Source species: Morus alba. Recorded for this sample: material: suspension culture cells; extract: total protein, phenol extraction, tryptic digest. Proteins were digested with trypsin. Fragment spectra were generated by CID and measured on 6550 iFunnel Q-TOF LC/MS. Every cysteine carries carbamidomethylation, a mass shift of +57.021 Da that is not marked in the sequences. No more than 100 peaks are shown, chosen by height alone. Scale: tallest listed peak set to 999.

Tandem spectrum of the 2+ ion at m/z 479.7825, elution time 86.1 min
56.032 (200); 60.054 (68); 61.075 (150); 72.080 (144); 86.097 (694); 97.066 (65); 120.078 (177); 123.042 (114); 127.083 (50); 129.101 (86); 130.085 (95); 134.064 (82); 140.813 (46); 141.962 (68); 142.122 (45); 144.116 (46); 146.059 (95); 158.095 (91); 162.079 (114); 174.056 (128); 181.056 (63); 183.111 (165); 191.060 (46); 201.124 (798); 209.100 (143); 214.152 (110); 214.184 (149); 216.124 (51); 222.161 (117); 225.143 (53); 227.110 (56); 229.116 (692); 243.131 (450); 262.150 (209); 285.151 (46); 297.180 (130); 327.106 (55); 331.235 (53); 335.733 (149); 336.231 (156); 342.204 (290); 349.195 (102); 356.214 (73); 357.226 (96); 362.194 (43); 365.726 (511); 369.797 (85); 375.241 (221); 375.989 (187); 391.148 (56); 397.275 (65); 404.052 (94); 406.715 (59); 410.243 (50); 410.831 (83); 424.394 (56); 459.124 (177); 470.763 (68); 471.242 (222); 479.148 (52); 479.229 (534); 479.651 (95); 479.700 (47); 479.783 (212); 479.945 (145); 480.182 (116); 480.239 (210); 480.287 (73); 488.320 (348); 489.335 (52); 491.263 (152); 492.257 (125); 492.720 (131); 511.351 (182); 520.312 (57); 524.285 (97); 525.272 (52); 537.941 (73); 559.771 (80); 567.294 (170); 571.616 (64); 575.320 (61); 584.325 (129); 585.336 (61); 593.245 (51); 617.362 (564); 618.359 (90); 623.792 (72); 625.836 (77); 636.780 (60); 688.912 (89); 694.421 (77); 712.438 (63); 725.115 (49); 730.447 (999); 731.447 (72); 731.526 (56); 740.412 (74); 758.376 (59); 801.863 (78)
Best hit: DLLELLSR, 0.98
Modified residues: none; Backbone bonds with an ion: 5 of 7; Measured neutral mass: 957.550 Da; Order taken from the database: D1-L2, S7-R8
Annotation:
* 86.097 = imm(L/I)
* 158.095 = y1-NH3
* 201.124 = a2
* 229.116 = b2
* 243.131 = internal-LE
* 262.150 = y2
* 342.204 = b3
* 357.226 = y3-H2O
* 365.726 = y6(2+)
* 375.241 = y3
* 471.242 = b4
* 479.783 = precursor(2+)
* 488.320 = y4
* 584.325 = b5
* 617.362 = y5
* 618.359 = y5 isotope
* 712.438 = y6-H2O
* 730.447 = y6
* 731.447 = y6 isotope